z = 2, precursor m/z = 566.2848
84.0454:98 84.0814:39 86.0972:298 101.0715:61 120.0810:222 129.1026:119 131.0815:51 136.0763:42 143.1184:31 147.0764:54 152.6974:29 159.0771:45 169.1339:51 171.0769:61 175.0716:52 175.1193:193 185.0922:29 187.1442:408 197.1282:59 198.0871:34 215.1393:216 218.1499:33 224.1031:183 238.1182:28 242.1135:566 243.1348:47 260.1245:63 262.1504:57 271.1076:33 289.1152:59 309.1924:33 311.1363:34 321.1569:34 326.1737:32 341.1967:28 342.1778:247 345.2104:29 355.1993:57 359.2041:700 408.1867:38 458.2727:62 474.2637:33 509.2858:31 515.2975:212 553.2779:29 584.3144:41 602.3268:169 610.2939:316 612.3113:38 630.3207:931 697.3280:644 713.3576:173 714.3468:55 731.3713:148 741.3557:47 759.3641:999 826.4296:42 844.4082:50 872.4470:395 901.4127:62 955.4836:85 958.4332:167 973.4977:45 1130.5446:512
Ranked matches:
  ASTLES(fo)GVPSR (high, 90%)
Modifications: formylation on S6; Chemical formula: C46H78N14O19; Precursor mass error: -1.5 ppm; Explained intensity: 62%; Bond coverage: 9 of 10; Neutral mass: 1130.555 Da
Fragment ions: Imm-E-H2O 84.05; Imm-L/I 86.10; a2 131.08; b2 159.08; internal VP-CO 169.13; y1 175.12; internal PS 185.09; internal TL-CO 187.14; internal VP 197.13; internal TL 215.14; b3-H2O 242.11; internal LE 243.13; b3 260.12; y2 262.15; y3-H2O 341.20; y3-NH3 342.18; b4-H2O 355.20; y3 359.20; y4 458.27; y5 515.30; y6-H2O 612.31; y6 630.32; y7-H2O 741.36; y7 759.36; y8 872.45; y9-H2O 955.48; y9 973.50

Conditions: The specimen is from Sordaria macrospora. The sample: material: mycelium; medium: biomalt maize medium (BMM), liquid; time: 3 days growth; extract: anti-TagRFP-T pulldown, in-gel tryptic digest. Proteolysis: trypsin. The measurements were made on Q Exactive HF. Multiply charged fragments may be listed at their singly charged m/z, since the data were charge-deconvoluted.